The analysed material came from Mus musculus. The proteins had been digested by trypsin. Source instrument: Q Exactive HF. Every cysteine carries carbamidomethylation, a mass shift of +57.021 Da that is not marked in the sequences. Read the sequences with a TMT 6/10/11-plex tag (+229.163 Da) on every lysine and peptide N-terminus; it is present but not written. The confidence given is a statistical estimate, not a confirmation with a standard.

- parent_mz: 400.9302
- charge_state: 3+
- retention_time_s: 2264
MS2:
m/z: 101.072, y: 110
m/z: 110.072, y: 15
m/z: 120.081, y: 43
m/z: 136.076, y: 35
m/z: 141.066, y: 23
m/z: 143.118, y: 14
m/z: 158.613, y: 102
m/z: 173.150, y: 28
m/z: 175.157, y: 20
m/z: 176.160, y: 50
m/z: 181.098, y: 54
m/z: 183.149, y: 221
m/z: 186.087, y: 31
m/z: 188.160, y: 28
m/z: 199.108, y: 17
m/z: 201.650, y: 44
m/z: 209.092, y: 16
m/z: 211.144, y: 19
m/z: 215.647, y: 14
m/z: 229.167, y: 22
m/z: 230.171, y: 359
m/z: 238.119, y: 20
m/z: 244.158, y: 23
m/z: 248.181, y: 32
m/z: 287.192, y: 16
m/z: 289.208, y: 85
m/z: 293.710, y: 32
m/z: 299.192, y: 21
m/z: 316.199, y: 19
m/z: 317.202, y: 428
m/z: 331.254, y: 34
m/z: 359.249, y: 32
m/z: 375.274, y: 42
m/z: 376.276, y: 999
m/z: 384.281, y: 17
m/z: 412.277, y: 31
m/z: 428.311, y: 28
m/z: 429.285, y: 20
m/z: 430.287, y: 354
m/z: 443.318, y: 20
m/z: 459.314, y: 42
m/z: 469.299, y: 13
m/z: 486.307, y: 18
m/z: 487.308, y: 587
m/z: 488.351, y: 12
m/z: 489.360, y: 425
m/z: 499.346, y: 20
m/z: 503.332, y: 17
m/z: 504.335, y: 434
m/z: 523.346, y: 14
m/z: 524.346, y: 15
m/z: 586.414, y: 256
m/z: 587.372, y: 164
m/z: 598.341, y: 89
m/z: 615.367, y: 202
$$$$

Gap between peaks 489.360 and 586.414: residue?
Delta = 97.054; match: proline (P) (residue mass 97.053).

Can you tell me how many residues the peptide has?
7 residues long.

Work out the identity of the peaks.
101.072 = immonium Q, 183.149 = int. PI-CO, 186.087 = int. GQ, 211.144 = int. PI, 230.171 = whole tag, 289.208 = a1, 293.710 = y3(2+), 317.202 = b1, 359.249 = y1-NH3, 376.276 = y1, 412.277 = b2-H2O, 430.287 = b2, 459.314 = a3, 469.299 = b3-H2O, 487.308 = b3, 489.360 = y2, 586.414 = y3, 587.372 = a4, 598.341 = b4-NH3, 615.367 = b4

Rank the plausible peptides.
SLGQPIK
Probability correct: 0.99

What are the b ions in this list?
b1, b2, b3 and b4.

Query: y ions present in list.
y1, y2 and y3.